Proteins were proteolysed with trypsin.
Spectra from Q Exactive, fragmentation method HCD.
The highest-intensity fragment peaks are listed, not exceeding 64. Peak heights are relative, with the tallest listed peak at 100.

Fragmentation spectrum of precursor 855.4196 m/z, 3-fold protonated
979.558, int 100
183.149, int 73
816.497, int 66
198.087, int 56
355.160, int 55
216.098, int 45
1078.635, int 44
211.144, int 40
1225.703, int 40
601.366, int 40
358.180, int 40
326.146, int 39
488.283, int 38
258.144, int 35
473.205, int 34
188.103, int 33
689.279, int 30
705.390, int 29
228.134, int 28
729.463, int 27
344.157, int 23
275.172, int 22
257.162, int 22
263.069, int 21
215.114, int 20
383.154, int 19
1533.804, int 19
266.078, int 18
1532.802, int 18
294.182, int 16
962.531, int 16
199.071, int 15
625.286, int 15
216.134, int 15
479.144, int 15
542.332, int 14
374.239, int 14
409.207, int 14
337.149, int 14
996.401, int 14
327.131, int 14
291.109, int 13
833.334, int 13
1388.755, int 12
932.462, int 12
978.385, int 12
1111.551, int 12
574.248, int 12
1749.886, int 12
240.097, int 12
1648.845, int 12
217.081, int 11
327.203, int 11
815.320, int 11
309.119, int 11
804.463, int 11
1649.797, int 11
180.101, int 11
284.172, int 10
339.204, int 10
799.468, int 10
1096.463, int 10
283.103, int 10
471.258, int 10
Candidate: NTQPIM[Oxidation]DTDGSYFVYSKLNVQK (firm)
Mods: oxidation on M6 | Monoisotopic mass: 2563.2265 Da | Mass error: +4.1 ppm | Explained intensity: 73%
Explained peaks:
mz,ion
183.149,int. PI-CO
188.103,a2
198.087,b2-H2O
199.071,b2-NH3
211.144,int. PI
216.098,b2
216.134,int. SK
217.081,int. DT
228.134,int. LN
257.162,y2-H2O
258.144,y2-NH3
263.069,int. M[Oxidation]D
275.172,y2
326.146,b3-H2O
327.131,b3-NH3
327.203,int. LNV
339.204,int. QPI
344.157,b3
358.180,int. PIM[Oxidation]
374.239,y3
471.258,y4-NH3
473.205,int. PIM[Oxidation]D
479.144,int. M[Oxidation]DTD
488.283,y4
601.366,y5
689.279,int. PIM[Oxidation]DTD
729.463,y6
799.468,y7-NH3
816.497,y7
932.462,y16(2+)
962.531,y8-NH3
979.558,y8
1078.635,y9
1225.703,y10
1388.755,y11
1532.802,y13
1533.804,y13 M+1